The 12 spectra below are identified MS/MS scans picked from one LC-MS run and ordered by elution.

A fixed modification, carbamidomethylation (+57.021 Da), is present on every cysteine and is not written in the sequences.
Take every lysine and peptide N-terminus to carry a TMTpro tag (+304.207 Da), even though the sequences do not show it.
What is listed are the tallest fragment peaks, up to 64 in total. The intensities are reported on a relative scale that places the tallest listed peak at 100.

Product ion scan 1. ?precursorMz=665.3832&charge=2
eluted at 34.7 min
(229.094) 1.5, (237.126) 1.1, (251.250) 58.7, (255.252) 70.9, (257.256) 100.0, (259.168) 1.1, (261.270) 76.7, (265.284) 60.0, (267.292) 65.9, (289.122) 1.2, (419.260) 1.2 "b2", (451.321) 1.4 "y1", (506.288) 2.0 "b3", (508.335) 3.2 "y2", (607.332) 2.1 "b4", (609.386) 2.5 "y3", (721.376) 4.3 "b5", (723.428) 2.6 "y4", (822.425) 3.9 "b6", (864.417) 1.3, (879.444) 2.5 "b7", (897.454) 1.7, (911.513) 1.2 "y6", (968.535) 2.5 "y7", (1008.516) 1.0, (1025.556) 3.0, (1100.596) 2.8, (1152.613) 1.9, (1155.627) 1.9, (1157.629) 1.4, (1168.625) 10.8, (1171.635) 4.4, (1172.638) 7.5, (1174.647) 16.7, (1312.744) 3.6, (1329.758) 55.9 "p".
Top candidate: GGSTNTGK, probability 90%
Explained intensity: 15%
Observed mass: 1328.752 Da
Order taken from the database: none

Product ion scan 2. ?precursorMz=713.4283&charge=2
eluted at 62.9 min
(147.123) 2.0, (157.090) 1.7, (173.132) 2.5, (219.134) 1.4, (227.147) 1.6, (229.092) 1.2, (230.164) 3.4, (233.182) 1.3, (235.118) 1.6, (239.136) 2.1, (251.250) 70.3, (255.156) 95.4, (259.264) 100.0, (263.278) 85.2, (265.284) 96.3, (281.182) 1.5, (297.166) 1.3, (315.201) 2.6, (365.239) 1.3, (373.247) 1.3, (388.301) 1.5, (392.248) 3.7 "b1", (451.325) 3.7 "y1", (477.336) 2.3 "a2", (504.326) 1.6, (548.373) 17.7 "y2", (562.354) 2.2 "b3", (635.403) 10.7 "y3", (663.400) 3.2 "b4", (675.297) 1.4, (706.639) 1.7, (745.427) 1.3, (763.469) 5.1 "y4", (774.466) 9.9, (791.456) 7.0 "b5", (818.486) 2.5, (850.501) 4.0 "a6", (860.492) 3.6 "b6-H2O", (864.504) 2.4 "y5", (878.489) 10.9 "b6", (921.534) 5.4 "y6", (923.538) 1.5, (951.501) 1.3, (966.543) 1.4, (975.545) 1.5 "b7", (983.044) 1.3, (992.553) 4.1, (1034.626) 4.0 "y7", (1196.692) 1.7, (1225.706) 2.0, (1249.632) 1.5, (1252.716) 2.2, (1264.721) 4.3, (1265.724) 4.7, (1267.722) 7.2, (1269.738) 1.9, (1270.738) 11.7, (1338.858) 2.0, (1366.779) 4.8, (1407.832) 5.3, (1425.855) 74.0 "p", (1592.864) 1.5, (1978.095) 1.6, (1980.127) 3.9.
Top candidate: SLGTQSPK, probability 90%
Explained intensity: 22%
Observed mass: 1424.842 Da
Order taken from the database: none

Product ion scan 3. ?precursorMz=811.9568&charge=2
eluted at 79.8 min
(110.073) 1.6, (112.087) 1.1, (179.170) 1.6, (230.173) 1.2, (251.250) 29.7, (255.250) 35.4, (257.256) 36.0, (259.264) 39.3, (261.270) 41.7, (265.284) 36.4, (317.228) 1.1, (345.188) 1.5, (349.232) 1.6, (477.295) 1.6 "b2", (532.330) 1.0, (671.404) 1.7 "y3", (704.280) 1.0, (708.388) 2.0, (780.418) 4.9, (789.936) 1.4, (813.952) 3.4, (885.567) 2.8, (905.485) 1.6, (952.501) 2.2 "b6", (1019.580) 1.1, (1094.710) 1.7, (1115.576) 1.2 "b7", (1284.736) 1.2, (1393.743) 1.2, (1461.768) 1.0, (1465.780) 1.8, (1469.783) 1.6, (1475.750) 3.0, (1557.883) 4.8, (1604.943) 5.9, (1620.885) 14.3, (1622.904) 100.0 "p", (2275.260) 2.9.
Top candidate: ATCTLTYGK, probability 90%
Explained intensity: 27%
Species: Cricetulus griseus
Observed mass: 1621.899 Da
Order taken from the database: A1-T2, C3-T6, G8-K9

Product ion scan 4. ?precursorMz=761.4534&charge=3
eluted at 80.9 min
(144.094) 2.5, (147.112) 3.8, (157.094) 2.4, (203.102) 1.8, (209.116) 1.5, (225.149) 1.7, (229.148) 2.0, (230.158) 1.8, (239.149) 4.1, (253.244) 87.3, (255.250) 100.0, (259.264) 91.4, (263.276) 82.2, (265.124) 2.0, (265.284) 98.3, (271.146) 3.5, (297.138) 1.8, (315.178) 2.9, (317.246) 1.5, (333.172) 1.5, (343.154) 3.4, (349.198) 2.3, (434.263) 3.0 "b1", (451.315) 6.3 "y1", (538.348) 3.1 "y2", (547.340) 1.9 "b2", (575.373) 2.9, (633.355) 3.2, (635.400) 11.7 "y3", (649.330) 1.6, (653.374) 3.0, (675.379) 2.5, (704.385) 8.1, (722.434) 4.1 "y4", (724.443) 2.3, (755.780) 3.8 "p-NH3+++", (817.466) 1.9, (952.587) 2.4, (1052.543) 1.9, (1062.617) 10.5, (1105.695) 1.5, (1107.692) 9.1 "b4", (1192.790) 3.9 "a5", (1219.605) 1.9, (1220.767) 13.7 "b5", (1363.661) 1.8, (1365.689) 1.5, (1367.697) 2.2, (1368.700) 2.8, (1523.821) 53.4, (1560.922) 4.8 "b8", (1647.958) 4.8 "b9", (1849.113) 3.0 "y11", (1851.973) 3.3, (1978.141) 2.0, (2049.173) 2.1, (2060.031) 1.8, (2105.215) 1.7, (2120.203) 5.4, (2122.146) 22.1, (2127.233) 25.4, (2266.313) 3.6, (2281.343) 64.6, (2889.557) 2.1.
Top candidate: EIQKLPENSPSK, probability 90%
Explained intensity: 9%
Species: Cricetulus griseus
Observed mass: 2281.338 Da
Order taken from the database: Q3-K4, P6-N8

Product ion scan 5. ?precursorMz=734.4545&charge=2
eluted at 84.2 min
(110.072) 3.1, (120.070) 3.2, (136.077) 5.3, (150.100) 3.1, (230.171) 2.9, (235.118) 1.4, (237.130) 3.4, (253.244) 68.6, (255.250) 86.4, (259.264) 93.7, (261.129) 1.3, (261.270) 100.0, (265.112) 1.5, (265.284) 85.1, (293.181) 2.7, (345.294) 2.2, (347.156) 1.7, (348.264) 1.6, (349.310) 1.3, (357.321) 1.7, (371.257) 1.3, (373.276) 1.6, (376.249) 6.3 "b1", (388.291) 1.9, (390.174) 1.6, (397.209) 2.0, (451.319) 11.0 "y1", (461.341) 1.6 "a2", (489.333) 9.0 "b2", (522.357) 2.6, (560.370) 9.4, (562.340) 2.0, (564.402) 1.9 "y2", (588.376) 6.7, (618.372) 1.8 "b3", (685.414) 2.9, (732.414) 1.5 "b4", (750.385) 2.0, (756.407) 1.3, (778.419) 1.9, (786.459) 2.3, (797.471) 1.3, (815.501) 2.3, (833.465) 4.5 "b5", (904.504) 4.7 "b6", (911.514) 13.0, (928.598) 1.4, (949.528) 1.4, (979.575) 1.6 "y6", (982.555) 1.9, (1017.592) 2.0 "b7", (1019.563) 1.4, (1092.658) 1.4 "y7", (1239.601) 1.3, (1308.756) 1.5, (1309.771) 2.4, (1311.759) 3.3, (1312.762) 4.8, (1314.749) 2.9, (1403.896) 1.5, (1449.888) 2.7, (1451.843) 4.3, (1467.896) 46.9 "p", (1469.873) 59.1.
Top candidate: ALENTAIK, probability 90%
Explained intensity: 13%
Observed mass: 1466.894 Da
Order taken from the database: none

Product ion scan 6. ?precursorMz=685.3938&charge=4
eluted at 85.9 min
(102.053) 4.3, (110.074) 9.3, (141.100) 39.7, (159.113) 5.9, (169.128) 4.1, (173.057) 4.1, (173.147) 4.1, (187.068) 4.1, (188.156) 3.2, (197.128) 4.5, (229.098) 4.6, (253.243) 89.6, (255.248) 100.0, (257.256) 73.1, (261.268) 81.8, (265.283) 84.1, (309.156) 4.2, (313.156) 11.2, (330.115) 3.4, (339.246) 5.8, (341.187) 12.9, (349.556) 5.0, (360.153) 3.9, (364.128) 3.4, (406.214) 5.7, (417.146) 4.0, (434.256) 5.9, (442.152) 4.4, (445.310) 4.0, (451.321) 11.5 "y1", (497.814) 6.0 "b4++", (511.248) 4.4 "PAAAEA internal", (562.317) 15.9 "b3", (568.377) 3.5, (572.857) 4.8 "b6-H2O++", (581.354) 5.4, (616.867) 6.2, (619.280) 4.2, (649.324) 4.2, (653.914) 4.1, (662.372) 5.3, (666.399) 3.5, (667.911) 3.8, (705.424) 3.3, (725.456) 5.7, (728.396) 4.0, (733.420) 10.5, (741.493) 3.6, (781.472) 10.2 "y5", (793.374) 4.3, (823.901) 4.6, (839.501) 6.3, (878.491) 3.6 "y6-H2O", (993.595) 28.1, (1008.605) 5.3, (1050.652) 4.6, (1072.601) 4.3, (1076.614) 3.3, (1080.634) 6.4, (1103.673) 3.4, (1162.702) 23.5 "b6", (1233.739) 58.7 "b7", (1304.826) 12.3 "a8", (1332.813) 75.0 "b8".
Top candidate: AADKPAAVPAAAEADGSSVK, probability 90%
Explained intensity: 24%
Species: Cricetulus griseus
Observed mass: 2737.546 Da
Order taken from the database: A1-D3, P5-A6, P9-D15, G16-V19

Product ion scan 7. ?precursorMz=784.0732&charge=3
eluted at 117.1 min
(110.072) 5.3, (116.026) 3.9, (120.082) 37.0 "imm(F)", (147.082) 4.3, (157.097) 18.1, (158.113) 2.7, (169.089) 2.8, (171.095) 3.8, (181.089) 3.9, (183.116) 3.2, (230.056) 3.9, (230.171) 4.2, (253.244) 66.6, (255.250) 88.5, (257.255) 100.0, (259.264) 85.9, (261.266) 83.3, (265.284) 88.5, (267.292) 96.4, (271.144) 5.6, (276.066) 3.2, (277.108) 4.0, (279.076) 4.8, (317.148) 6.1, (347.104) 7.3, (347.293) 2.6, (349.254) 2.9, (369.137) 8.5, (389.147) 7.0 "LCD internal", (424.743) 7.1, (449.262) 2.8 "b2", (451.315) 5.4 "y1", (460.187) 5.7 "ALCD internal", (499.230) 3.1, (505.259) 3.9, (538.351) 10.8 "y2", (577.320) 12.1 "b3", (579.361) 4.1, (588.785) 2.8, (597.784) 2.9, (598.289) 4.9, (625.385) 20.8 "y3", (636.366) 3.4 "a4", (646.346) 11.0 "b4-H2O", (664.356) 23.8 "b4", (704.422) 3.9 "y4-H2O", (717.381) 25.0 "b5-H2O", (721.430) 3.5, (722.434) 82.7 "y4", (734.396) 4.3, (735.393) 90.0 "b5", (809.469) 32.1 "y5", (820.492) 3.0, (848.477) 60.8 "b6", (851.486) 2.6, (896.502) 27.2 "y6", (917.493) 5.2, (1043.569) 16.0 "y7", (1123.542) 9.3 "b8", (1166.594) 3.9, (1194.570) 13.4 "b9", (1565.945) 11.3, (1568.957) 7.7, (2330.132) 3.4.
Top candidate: SGQSALCDALFSSPSSK, probability 99%
Explained intensity: 39%
Observed mass: 2349.198 Da
Order taken from the database: S1-G2, C7-D8

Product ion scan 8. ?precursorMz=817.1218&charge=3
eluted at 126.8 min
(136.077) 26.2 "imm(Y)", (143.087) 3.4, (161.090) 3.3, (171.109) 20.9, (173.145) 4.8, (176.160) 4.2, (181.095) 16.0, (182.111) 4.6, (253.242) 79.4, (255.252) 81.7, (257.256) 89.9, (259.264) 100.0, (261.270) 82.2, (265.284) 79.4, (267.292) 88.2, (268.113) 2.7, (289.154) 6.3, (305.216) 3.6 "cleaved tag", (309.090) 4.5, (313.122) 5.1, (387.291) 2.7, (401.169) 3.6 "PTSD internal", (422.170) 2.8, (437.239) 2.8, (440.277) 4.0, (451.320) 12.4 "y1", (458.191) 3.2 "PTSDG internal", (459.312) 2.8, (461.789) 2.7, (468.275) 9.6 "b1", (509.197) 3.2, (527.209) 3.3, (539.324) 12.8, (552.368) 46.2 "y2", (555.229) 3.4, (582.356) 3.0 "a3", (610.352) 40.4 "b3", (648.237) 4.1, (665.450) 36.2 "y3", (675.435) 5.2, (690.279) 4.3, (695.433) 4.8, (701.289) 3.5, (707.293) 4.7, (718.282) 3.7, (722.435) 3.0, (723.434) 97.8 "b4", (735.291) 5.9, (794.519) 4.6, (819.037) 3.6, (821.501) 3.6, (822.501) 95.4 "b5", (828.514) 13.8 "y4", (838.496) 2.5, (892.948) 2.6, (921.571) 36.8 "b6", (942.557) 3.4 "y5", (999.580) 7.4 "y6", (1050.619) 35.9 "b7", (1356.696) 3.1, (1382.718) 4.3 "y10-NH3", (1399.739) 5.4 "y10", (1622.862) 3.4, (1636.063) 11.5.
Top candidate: YAALVVEPTSDGNYITK, probability 99%
Explained intensity: 38%
Observed mass: 2448.344 Da
Order taken from the database: P8-D11

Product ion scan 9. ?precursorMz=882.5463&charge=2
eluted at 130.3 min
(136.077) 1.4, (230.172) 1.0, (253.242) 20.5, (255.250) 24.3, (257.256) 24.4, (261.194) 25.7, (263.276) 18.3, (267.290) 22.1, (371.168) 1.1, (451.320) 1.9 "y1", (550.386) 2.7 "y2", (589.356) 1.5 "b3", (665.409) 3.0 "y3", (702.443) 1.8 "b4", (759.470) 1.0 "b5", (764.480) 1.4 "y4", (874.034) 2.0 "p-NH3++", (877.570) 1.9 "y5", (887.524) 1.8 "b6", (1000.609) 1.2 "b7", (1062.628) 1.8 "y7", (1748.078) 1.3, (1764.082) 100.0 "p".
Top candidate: AVNIGQLVDVK, probability 90%
Explained intensity: 46%
Observed mass: 1763.078 Da
Order taken from the database: A1-N3

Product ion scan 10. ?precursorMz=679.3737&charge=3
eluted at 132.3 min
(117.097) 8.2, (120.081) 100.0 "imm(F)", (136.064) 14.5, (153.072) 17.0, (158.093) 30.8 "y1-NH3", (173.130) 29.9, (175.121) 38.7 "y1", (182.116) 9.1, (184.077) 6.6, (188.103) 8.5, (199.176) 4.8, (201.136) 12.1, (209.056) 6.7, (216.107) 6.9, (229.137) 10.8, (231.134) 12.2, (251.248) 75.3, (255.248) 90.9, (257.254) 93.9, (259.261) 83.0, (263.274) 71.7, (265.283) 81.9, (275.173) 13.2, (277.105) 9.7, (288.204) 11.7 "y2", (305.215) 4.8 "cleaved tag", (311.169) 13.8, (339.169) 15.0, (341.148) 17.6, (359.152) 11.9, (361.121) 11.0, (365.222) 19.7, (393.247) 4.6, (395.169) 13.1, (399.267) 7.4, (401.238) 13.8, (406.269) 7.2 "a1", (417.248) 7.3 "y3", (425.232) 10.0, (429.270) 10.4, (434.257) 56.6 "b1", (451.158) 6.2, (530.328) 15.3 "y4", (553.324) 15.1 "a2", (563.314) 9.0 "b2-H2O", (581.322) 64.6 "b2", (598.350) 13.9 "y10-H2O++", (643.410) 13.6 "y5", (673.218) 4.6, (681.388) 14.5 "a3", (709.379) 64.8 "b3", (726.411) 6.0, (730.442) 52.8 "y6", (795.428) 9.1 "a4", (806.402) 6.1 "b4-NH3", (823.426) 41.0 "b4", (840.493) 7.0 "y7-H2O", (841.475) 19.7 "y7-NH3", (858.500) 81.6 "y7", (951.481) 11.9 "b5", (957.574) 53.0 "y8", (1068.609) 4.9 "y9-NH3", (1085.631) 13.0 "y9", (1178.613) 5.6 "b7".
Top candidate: EFQNQQVQSLLELR, probability 99%
Explained intensity: 48%
Observed mass: 2035.099 Da
Order taken from the database: none

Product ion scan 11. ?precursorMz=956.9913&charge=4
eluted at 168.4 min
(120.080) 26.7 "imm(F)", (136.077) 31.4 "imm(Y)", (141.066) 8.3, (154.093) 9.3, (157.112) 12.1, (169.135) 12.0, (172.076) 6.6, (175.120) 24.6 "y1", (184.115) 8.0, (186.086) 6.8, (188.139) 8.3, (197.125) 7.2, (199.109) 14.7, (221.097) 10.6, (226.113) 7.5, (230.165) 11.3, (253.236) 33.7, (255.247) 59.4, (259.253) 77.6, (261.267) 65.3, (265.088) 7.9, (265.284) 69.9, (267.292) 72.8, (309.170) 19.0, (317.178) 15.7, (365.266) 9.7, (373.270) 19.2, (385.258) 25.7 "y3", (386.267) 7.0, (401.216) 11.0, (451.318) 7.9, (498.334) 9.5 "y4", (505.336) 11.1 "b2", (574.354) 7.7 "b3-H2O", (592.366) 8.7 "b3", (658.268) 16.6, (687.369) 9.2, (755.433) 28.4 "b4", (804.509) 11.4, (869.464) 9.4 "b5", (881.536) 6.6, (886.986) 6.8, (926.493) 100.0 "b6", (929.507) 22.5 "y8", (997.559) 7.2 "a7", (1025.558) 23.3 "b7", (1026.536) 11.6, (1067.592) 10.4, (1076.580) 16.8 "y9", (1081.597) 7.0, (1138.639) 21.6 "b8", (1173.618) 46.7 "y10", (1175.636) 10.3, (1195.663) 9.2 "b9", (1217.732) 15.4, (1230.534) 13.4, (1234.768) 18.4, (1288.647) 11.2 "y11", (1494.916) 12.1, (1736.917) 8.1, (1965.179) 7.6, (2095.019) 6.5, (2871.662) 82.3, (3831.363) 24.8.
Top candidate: TVSYNGVLGPECGTENLNLTLDPFSENTIPLR, probability 90%
Explained intensity: 33%
Species: Cricetulus griseus
Observed mass: 3823.936 Da
Order taken from the database: T1-V2, P10-L21, S25-T28, P30-L31

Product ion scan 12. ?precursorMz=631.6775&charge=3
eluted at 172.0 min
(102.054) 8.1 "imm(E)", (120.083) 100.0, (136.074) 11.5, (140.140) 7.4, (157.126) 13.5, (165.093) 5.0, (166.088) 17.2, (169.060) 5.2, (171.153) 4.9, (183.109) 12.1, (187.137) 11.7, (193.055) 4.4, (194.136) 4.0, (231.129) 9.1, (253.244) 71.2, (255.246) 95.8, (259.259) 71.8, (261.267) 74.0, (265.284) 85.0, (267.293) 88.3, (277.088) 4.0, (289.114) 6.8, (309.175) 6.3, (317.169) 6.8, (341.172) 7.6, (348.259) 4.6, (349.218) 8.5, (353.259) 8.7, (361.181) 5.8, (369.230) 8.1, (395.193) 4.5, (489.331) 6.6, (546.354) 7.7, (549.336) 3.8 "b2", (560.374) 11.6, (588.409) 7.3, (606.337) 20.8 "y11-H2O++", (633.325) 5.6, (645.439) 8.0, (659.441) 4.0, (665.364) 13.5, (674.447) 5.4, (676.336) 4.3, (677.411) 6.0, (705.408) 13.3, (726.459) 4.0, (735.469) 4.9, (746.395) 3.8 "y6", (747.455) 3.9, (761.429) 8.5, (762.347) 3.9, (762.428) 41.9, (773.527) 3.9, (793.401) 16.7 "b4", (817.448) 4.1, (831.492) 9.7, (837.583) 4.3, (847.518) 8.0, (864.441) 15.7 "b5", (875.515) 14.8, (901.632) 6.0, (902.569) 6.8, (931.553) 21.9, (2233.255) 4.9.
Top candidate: LMDEAVLALCNLAR, probability 90%
Explained intensity: 6%
Observed mass: 1892.011 Da
Order taken from the database: L1-M2, D3-E4, V6-A8, L9-R14

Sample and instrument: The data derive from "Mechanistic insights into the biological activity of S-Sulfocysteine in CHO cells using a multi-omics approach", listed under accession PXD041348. Sample organism: Cricetulus griseus. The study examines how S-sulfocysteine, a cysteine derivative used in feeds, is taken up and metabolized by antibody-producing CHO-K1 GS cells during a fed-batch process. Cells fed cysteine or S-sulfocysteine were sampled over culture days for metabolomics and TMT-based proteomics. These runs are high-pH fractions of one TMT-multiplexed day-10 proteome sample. Experimental condition: run type: fraction series; strain: CHO-K1 GS; material: cells; extract: tryptic peptides, high pH reversed-phase fraction; fraction: fraction 3. Digestion: trypsin. Instrument of acquisition: timsTOF Pro.